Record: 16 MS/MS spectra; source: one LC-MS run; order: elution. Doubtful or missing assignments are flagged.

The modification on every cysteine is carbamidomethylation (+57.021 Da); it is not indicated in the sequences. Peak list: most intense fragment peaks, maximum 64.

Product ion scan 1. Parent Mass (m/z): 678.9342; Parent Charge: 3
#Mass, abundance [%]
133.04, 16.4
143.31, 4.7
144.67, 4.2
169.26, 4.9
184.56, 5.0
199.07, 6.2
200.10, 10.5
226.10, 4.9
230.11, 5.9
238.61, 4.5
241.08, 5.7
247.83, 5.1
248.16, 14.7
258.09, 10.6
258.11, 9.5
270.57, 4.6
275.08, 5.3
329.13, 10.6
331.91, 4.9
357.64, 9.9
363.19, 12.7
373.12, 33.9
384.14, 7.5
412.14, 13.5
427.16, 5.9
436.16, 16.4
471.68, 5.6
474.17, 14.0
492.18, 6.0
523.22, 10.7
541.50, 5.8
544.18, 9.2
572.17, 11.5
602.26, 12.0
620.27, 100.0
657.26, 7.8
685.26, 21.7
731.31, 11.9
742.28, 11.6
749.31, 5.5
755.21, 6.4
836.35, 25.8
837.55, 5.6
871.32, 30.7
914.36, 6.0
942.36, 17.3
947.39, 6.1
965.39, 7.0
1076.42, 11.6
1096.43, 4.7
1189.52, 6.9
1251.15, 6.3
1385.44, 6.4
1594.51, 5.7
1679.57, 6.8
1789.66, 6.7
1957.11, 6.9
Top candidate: CGGHCIGEAQESEPCDTK (confidence 99%)
Chemical formula: C78H123N25O33S3
Ion assignments: 620.27 -> y5; 373.12 -> int. PCD; 871.32 -> b8; 836.35 -> y7; 685.26 -> b6; 942.36 -> b9; 436.16 -> b8(2+); 133.04 -> a1; 248.16 -> y2; 474.17 -> int. SEPC; 412.14 -> b4; 363.19 -> y3; 602.26 -> y5-H2O; 731.31 -> y6-H2O; 1076.42 -> y9-NH3; 742.28 -> b7; 572.17 -> b5; 523.22 -> y4; 258.09 -> int. PC; 200.10 -> int. AQ; 258.11 -> int. QE; 544.18 -> a5; 657.26 -> a6; 384.14 -> a4; 965.39 -> y8; 947.39 -> y8-H2O; 914.36 -> a9; 427.16 -> b8-H2O(2+); 230.11 -> int. QE-CO; 471.68 -> b9(2+); 749.31 -> y6; 275.08 -> b3

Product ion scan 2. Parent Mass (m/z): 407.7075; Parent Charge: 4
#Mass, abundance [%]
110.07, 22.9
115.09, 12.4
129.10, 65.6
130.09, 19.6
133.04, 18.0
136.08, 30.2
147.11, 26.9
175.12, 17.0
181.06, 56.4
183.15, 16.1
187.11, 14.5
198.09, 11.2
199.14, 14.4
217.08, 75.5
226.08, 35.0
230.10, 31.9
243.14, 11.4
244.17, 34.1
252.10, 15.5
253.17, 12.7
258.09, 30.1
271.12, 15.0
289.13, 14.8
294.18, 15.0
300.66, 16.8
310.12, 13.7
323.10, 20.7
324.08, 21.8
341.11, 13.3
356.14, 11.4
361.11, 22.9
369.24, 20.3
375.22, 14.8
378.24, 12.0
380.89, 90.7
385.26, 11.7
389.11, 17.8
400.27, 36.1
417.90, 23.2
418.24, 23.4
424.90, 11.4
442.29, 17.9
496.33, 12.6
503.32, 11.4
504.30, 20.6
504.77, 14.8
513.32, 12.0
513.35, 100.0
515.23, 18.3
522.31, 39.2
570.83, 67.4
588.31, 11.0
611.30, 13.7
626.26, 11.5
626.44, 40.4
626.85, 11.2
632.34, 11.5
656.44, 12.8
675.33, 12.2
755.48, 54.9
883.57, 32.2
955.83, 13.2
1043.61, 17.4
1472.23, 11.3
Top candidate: ENDEPCKEILRPK (confidence 99%)
Chemical formula: C68H114N20O24S
Ion assignments: 513.35 -> y4; 380.89 -> y9(3+); 570.83 -> y9(2+); 129.10 -> y1-H2O; 755.48 -> y6; 626.44 -> y5; 522.31 -> y8(2+); 400.27 -> y3; 226.08 -> b2-H2O; 244.17 -> y2; 883.57 -> y7; 230.10 -> int. PC-CO; 258.09 -> int. PC; 147.11 -> y1; 369.24 -> y6-H2O(2+); 130.09 -> y1-NH3; 515.23 -> int. EPCK; 133.04 -> C(cam) immonium; 442.29 -> y7(2+); 1043.61 -> y8; 289.13 -> int. CK; 341.11 -> b3-H2O; 496.33 -> y4-NH3; 378.24 -> y6(2+); 243.14 -> int. EI

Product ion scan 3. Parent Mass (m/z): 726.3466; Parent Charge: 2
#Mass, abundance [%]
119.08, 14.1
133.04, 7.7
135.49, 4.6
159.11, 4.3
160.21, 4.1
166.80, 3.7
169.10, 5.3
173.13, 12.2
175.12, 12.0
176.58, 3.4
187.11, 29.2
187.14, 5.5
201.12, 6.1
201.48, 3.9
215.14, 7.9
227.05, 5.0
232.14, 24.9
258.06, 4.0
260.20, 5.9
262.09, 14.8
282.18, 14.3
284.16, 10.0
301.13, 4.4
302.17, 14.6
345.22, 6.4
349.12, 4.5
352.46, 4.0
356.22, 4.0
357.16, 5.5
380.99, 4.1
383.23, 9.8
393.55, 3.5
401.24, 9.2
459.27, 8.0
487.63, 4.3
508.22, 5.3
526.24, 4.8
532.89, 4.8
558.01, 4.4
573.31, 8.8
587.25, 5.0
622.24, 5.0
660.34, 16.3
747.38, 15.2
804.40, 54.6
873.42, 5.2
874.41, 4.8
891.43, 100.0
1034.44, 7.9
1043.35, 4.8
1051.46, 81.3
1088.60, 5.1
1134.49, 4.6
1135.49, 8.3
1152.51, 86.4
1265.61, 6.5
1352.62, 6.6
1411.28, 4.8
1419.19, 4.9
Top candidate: VSITCSGSSNNIGR (confidence 99%)
Chemical formula: C56H98N20O23S
Ion assignments: 891.43 -> y9; 1152.51 -> y11; 1051.46 -> y10; 804.40 -> y8; 187.11 -> b2; 232.14 -> y2; 660.34 -> y6; 747.38 -> y7; 262.09 -> int. TC; 302.17 -> int. SIT; 282.18 -> b3-H2O; 173.13 -> int. SI-CO; 175.12 -> y1; 284.16 -> int. SIT-H2O; 383.23 -> b4-H2O; 401.24 -> b4; 573.31 -> y5; 459.27 -> y4; 215.14 -> int. IT; 1034.44 -> y10-NH3; 133.04 -> C(cam) immonium; 1352.62 -> y13; 345.22 -> y3; 201.12 -> int. SI; 187.14 -> int. IT-CO; 169.10 -> b2-H2O; 873.42 -> y9-H2O; 874.41 -> y9-NH3; 526.24 -> y10(2+); 1134.49 -> y11-H2O; 349.12 -> int. TCS; 159.11 -> a2

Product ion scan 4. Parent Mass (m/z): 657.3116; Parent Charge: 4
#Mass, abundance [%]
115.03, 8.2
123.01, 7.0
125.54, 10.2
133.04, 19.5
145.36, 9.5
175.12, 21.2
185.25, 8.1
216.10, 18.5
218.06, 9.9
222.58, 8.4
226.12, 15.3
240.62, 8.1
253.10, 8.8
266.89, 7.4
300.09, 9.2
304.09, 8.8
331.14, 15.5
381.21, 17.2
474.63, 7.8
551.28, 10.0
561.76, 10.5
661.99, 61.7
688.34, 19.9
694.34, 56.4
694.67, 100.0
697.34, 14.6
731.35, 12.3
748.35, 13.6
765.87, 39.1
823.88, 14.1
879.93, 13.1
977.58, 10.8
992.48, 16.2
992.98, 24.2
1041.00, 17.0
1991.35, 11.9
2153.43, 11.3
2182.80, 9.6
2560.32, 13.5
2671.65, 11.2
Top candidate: IGCSQPPQIDHGTINSSSSAEERR (confidence 90%)
Chemical formula: C105H172N36O41S
Ion assignments: 694.67 -> y19(3+) M+1; 661.99 -> y18(3+); 694.34 -> y19(3+); 765.87 -> y14(2+); 992.98 -> y18(2+) M+1; 175.12 -> y1; 688.34 -> y13-H2O(2+); 133.04 -> C(cam) immonium; 216.10 -> int. SQ; 1041.00 -> y19(2+); 992.48 -> y18(2+); 331.14 -> b3; 226.12 -> int. QP; 697.34 -> y13(2+); 879.93 -> y16(2+); 561.76 -> y10(2+); 551.28 -> int. PPQID; 218.06 -> int. GC; 253.10 -> int. DH

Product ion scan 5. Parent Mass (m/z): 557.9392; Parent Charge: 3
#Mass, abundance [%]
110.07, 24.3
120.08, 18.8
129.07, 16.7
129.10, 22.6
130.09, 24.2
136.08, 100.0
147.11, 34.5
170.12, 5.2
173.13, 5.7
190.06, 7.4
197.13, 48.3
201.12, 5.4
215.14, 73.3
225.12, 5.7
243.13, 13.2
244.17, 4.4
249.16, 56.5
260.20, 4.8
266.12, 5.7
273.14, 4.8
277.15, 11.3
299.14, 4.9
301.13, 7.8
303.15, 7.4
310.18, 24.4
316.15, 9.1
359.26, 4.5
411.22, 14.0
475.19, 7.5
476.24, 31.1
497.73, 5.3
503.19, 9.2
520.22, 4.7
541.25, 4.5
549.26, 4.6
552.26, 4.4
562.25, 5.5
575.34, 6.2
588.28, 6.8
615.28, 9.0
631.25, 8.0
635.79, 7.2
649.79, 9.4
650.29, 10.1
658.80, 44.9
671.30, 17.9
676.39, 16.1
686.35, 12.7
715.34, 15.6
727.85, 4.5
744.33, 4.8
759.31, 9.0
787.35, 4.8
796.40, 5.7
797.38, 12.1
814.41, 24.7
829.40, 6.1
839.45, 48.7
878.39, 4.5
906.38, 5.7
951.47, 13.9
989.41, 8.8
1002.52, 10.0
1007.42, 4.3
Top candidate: EIISDYHQQFTYK (confidence 99%)
Chemical formula: C77H110N18O24
Ion assignments: 136.08 -> Y immonium; 215.14 -> a2; 658.80 -> y10(2+); 147.11 -> y1; 476.24 -> y7(2+); 814.41 -> y6; 310.18 -> y2; 110.07 -> H immonium; 130.09 -> y1-NH3; 129.10 -> y1-H2O; 120.08 -> F immonium; 715.34 -> y11(2+); 411.22 -> y3; 951.47 -> y7; 243.13 -> b2; 686.35 -> y5; 797.38 -> y6-NH3; 650.29 -> y10-NH3(2+); 649.79 -> y10-H2O(2+); 503.19 -> int. SDYH; 316.15 -> int. ISD; 615.28 -> y9(2+); 301.13 -> int. YH; 266.12 -> int. HQ; 225.12 -> b2-H2O; 796.40 -> y6-H2O; 173.13 -> int. IS-CO; 201.12 -> int. IS; 273.14 -> int. YH-CO; 541.25 -> int. HQQF; 552.26 -> precursor-NH3(3+)

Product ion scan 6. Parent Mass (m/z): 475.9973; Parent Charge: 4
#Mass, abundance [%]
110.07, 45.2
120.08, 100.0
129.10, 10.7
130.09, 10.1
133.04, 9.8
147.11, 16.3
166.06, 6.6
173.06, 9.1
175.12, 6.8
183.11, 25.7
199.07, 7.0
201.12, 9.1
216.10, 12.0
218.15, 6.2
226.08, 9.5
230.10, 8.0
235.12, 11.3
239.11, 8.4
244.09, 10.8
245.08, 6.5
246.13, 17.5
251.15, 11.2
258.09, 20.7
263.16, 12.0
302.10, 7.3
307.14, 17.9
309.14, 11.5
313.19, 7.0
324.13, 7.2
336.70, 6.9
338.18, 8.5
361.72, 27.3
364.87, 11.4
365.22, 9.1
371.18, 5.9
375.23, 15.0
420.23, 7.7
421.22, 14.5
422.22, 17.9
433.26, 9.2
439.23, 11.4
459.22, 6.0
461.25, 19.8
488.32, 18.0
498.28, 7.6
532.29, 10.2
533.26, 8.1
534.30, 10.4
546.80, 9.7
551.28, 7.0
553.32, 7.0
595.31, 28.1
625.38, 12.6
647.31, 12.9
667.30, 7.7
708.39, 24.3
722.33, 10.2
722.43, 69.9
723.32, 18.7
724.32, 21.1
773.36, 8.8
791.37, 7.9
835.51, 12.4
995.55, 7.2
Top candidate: EVLHADSGPCLPHLLSR (confidence 99%)
Chemical formula: C82H133N25O25S
Ion assignments: 722.43 -> y6; 110.07 -> H immonium; 361.72 -> y6(2+); 461.25 -> b4-H2O; 488.32 -> y4; 375.23 -> y3; 647.31 -> b6-H2O; 625.38 -> y5; 835.51 -> y7; 364.87 -> y9(3+); 532.29 -> b5-H2O; 133.04 -> C(cam) immonium; 546.80 -> y9(2+); 201.12 -> a2; 791.37 -> b8-H2O; 498.28 -> y8(2+); 324.13 -> int. HAD; 995.55 -> y8; 313.19 -> y5(2+); 175.12 -> y1; 371.18 -> int. PCL

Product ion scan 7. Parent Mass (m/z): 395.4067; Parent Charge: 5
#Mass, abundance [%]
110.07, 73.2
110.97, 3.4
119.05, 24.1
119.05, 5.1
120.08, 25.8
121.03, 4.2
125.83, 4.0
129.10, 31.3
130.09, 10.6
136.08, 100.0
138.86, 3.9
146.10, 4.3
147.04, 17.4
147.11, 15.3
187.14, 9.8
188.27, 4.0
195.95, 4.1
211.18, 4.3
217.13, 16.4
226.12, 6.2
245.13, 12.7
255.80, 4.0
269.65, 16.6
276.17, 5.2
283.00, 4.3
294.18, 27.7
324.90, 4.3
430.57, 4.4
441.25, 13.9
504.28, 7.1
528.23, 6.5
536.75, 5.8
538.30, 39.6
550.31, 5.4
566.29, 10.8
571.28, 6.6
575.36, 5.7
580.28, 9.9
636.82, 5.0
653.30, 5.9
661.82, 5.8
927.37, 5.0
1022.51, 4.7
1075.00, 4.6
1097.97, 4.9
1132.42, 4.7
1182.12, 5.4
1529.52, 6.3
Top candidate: YDKNQNAHTIHLPFFK (confidence 90%)
Chemical formula: C92H133N25O24
Ion assignments: 136.08 -> Y immonium; 110.07 -> H immonium; 538.30 -> y4; 129.10 -> y1-H2O; 294.18 -> y2; 120.08 -> F immonium; 269.65 -> y4(2+); 217.13 -> int. PF-CO; 147.11 -> y1; 441.25 -> y3; 245.13 -> int. PF; 130.09 -> y1-NH3; 528.23 -> b9-NH3(2+); 653.30 -> b11-NH3(2+); 661.82 -> b11(2+); 536.75 -> b9(2+); 276.17 -> y2-H2O

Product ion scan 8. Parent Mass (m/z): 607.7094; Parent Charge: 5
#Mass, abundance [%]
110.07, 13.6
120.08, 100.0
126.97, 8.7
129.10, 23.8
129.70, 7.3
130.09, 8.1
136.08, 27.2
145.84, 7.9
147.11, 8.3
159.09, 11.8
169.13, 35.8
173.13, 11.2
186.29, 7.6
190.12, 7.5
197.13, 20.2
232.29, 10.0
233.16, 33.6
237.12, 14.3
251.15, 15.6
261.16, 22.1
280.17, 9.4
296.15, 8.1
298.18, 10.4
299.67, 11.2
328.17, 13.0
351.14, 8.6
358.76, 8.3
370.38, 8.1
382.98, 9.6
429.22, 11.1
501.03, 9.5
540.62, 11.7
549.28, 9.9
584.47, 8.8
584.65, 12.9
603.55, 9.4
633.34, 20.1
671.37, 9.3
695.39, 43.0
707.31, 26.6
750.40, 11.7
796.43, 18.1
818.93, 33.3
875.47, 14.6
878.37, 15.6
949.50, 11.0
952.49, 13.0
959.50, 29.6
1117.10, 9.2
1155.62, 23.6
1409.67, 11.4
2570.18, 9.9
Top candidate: MPVTYDNGFLFIHTDKPVYTPHQSVK (confidence 99%)
Chemical formula: C141H208N34O39S
Ion assignments: 120.08 -> F immonium; 695.39 -> y6; 169.13 -> int. PV-CO; 233.16 -> int. FL-CO; 818.93 -> y14(2+); 959.50 -> y8; 136.08 -> Y immonium; 707.31 -> b6; 129.10 -> y1-H2O; 1155.62 -> y10; 261.16 -> int. FL; 197.13 -> int. PV; 796.43 -> y7; 251.15 -> int. IH; 878.37 -> b8; 875.47 -> y15(2+); 110.07 -> H immonium; 328.17 -> b3; 750.40 -> y13(2+); 299.67 -> y5(2+); 429.22 -> b4; 298.18 -> int. PVT; 549.28 -> int. PHQSV; 280.17 -> int. PVT-H2O; 147.11 -> y1; 130.09 -> y1-NH3

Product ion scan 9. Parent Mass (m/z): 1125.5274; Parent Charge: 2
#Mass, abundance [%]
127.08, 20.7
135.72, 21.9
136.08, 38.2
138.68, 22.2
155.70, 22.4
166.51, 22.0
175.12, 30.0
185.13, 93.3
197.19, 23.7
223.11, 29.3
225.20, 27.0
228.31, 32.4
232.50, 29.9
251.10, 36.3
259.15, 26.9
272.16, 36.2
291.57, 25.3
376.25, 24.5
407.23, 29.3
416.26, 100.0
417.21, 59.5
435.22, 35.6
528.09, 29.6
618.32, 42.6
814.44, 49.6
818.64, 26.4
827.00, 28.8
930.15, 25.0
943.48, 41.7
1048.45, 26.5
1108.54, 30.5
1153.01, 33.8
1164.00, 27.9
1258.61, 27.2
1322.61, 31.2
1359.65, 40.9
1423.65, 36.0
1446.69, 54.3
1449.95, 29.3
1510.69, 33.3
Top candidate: ALSYLQSTM(+15.99)MTEM(+15.99)LSDLQR (confidence 45%); alternatively ALSYLQSTMM(+15.99)TEM(+15.99)LSDLQR (confidence 35%)
The fragments leave the site open.
Ion assignments (first sequence): 416.26 -> y3; 185.13 -> b2; 417.21 -> b4-H2O; 814.44 -> y7-CH4SO; 618.32 -> y5; 943.48 -> y8-CH4SO; 136.08 -> Y immonium; 272.16 -> b3; 435.22 -> b4; 1510.69 -> y13-CH4SO; 1322.61 -> y11-CH4SO; 1108.54 -> y9; 175.12 -> y1; 407.23 -> a4

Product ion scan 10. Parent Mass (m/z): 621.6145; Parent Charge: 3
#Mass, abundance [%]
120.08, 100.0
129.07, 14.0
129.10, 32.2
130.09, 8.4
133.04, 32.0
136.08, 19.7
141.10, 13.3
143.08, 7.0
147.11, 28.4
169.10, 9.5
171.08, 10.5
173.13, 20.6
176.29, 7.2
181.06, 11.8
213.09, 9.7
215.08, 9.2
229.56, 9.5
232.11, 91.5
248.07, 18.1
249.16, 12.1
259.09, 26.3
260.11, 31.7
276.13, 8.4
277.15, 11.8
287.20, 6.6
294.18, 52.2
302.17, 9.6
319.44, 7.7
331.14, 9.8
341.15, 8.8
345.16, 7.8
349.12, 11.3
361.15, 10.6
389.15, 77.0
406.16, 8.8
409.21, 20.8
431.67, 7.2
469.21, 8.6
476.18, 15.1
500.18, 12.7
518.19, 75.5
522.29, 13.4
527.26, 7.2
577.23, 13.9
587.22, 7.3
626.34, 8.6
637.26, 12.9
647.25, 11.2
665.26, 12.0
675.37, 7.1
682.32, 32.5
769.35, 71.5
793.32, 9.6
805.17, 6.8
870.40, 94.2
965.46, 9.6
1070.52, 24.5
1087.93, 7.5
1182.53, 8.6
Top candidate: CVEEFQSLTSCLDFK (confidence 99%)
Chemical formula: C80H123N19O28S2
Ion assignments: 120.08 -> F immonium; 870.40 -> y7; 232.11 -> a2; 389.15 -> b3; 518.19 -> b4; 769.35 -> y6; 294.18 -> y2; 682.32 -> y5; 129.10 -> y1-H2O; 133.04 -> a1; 260.11 -> b2; 147.11 -> y1; 259.09 -> int. EE; 1070.52 -> y9; 409.21 -> y3; 248.07 -> int. SC; 476.18 -> int. SCLD; 522.29 -> y4; 637.26 -> a5; 500.18 -> b4-H2O; 665.26 -> b5; 277.15 -> y2-NH3; 349.12 -> int. TSC; 647.25 -> b5-H2O; 361.15 -> a3; 302.17 -> int. SLT; 793.32 -> b6; 406.16 -> int. EEF; 130.09 -> y1-NH3; 276.13 -> int. FQ

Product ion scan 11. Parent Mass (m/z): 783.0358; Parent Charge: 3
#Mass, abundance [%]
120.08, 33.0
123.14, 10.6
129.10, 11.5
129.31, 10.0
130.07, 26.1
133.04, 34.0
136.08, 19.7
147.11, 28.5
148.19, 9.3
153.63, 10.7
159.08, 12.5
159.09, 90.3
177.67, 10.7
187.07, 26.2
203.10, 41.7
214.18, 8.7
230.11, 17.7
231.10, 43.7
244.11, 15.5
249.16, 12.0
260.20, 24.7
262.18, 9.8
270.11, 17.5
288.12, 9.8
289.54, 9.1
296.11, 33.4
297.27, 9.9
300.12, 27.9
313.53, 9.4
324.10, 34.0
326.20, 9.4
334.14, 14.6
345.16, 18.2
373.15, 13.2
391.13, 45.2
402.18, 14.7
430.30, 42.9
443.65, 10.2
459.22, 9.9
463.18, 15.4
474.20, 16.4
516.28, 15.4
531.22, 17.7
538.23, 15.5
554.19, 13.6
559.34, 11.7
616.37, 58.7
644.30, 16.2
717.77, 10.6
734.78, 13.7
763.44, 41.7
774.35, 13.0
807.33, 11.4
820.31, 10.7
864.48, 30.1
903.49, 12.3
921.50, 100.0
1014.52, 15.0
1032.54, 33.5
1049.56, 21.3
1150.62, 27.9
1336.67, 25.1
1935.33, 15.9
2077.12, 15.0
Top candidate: TECYITGWGETQGTFGEGLLK (confidence 99%)
Chemical formula: C104H155N25O35S
Ion assignments: 921.50 -> y9; 159.09 -> W immonium; 616.37 -> y6; 391.13 -> b3; 231.10 -> b2; 430.30 -> y4; 203.10 -> a2; 763.44 -> y7; 133.04 -> C(cam) immonium; 324.10 -> int. CY; 1032.54 -> y10-NH3; 296.11 -> int. CY-CO; 120.08 -> F immonium; 864.48 -> y8; 147.11 -> y1; 1150.62 -> y11; 187.07 -> int. GE; 1336.67 -> y13; 260.20 -> y2; 1049.56 -> y10; 136.08 -> Y immonium; 345.16 -> int. TGW; 230.11 -> int. TQ; 270.11 -> int. GET-H2O; 474.20 -> int. WGET; 244.11 -> int. GW; 538.23 -> int. CYIT; 516.28 -> y10-H2O(2+); 402.18 -> int. TGWG; 334.14 -> int. FGE; 554.19 -> b4; 373.15 -> int. WGE; 159.08 -> int. TG; 903.49 -> y9-H2O; 559.34 -> y5; 129.10 -> y1-H2O; 807.33 -> b7-H2O; 288.12 -> int. GET

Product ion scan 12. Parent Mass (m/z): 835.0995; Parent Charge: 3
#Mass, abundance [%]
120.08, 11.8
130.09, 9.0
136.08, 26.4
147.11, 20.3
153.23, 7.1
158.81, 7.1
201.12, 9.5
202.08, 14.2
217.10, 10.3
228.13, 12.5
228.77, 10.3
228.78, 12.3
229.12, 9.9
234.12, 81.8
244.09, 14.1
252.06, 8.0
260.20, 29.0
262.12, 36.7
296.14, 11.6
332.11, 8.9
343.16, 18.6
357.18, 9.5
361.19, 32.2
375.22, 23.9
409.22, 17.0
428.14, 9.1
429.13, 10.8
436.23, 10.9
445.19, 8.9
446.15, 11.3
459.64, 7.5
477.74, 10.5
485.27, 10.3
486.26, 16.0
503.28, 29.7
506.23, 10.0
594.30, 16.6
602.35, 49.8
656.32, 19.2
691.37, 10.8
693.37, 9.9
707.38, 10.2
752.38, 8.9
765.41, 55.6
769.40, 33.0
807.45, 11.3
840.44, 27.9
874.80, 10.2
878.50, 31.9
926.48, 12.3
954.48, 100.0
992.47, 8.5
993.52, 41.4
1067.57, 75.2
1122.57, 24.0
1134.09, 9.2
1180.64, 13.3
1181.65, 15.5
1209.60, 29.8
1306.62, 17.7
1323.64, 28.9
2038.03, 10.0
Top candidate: NFVASHIANILNSEDLYVQDLK (confidence 99%)
Chemical formula: C112H175N29O36
Ion assignments: 954.48 -> b9; 234.12 -> a2; 1067.57 -> b10; 765.41 -> y6; 602.35 -> y5; 993.52 -> y8; 262.12 -> b2; 769.40 -> b7; 361.19 -> b3; 878.50 -> y7; 1209.60 -> y10; 503.28 -> y4; 260.20 -> y2; 1323.64 -> y11; 840.44 -> b8; 136.08 -> Y immonium; 1122.57 -> y9; 375.22 -> y3; 147.11 -> y1; 656.32 -> b6; 343.16 -> int. VQD; 1306.62 -> y11-NH3; 409.22 -> int. ASHI; 486.26 -> y4-NH3; 1181.65 -> b11 M+1; 202.08 -> int. NS; 244.09 -> int. QD; 1180.64 -> b11; 228.13 -> int. NI; 926.48 -> a9; 120.08 -> F immonium; 296.14 -> int. ASH; 446.15 -> int. NSED; 436.23 -> int. HIAN; 691.37 -> b13(2+); 477.74 -> b9(2+); 485.27 -> y4-H2O; 506.23 -> int. YVQD; 229.12 -> int. DL; 201.12 -> int. DL-CO; 357.18 -> int. QDL; 130.09 -> y1-NH3; 332.11 -> int. SED; 445.19 -> int. SEDL

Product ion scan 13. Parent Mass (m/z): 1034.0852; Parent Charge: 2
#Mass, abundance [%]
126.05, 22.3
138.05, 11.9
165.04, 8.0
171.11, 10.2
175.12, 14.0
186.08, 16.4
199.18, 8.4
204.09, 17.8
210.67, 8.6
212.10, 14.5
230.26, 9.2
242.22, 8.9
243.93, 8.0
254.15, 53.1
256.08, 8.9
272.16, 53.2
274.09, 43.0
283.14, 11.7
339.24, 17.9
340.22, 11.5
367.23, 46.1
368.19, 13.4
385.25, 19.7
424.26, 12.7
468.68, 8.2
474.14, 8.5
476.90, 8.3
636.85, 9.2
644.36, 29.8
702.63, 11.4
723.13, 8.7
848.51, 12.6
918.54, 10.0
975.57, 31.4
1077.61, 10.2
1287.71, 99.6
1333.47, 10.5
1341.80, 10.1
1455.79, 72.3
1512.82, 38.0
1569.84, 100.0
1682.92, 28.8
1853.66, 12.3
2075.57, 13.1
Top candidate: GLTLLGGPAPNTGAALEFVLR (confidence 99%)
Chemical formula: C94H155N25O27
Ion assignments: 1569.84 -> y16; 1287.71 -> y12; 1455.79 -> y14; 272.16 -> b3; 254.15 -> b3-H2O; 367.23 -> b4-H2O; 1512.82 -> y15; 975.57 -> y9; 644.36 -> y12(2+); 1682.92 -> y17; 385.25 -> b4; 212.10 -> int. PN; 175.12 -> y1; 283.14 -> int. APN; 171.11 -> b2; 918.54 -> y8

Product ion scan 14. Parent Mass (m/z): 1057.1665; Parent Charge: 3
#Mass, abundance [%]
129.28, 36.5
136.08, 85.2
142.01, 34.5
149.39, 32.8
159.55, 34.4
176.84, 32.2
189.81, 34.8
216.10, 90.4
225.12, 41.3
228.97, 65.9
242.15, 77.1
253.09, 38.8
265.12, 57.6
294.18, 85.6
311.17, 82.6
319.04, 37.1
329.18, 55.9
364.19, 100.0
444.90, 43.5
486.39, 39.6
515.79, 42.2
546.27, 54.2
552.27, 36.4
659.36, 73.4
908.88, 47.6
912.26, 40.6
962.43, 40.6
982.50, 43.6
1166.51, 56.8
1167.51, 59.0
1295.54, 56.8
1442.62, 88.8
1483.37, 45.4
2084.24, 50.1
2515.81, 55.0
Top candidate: LSQLQTYVIQFDQYFEDNYDLHDFK (confidence 85%)
Chemical formula: C147H205N33O46
Ion assignments: 364.19 -> int. TYV; 1442.62 -> y11; 294.18 -> y2; 136.08 -> Y immonium; 311.17 -> b3-H2O; 659.36 -> y5; 1167.51 -> y9 M+1; 1295.54 -> y10; 1166.51 -> y9; 329.18 -> b3; 546.27 -> y4

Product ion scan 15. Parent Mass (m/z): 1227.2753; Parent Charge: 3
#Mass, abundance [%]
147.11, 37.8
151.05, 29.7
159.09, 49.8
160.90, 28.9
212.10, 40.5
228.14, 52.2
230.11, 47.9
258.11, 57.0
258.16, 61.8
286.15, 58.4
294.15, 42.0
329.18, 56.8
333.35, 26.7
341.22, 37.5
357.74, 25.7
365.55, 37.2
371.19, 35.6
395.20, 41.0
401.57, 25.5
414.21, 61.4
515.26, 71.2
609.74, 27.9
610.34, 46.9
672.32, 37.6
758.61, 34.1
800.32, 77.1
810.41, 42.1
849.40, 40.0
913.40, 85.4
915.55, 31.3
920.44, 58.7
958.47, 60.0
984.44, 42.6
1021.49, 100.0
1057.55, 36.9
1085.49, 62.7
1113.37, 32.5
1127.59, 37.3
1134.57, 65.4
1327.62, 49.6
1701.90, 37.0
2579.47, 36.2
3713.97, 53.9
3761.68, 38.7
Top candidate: WVQTLSDQVQEELLNTQVIQELTALM(+15.99)EETM(+15.99)K (confidence 90%)
Chemical formula: C158H259N39O57S2
Ion assignments: 1021.49 -> y9-CH4SO; 913.40 -> y7; 800.32 -> y6; 515.26 -> b4; 1134.57 -> y10-CH4SO; 1085.49 -> y9; 258.16 -> a2; 414.21 -> b3; 958.47 -> b8; 920.44 -> y8-CH4SO; 286.15 -> b2; 258.11 -> int. QE; 329.18 -> int. VQT; 228.14 -> int. VQ; 159.09 -> W immonium; 1327.62 -> y11; 230.11 -> int. QT; 610.34 -> b5-H2O; 984.44 -> y8; 294.15 -> y2; 395.20 -> y3; 212.10 -> int. QT-H2O; 849.40 -> y7-CH4SO; 147.11 -> y1; 341.22 -> int. LLN; 1057.55 -> b9; 371.19 -> int. IQE

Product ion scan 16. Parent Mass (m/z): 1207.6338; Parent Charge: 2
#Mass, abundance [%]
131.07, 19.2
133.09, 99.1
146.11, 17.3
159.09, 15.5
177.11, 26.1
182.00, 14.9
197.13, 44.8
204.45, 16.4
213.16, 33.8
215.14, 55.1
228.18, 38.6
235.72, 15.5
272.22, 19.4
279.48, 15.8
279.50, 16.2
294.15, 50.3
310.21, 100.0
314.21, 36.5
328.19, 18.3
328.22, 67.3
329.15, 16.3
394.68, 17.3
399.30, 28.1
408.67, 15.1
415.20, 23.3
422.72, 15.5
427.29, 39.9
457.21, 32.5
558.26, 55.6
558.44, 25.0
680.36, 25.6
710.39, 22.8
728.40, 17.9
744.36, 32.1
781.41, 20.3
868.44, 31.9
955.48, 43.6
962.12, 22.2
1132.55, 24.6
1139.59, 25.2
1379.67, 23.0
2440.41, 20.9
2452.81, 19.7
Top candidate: ITLVLDWLQEALSSTSVTYM(+15.99)K (confidence 90%)
Chemical formula: C109H176N24O35S
Ion assignments: 310.21 -> b3-H2O; 328.22 -> b3; 558.26 -> y4; 215.14 -> b2; 294.15 -> y2; 197.13 -> b2-H2O; 955.48 -> y9-CH4SO; 427.29 -> b4; 314.21 -> int. TLV; 457.21 -> y3; 744.36 -> y6; 868.44 -> y8-CH4SO; 399.30 -> a4; 680.36 -> y6-CH4SO; 1139.59 -> y11-CH4SO; 1132.55 -> y10; 415.20 -> int. LDW; 781.41 -> y7-CH4SO; 328.19 -> int. VLD; 329.15 -> int. QEA; 159.09 -> W immonium

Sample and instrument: Proteolytic enzyme: trypsin. Acquisition was done on Q Exactive.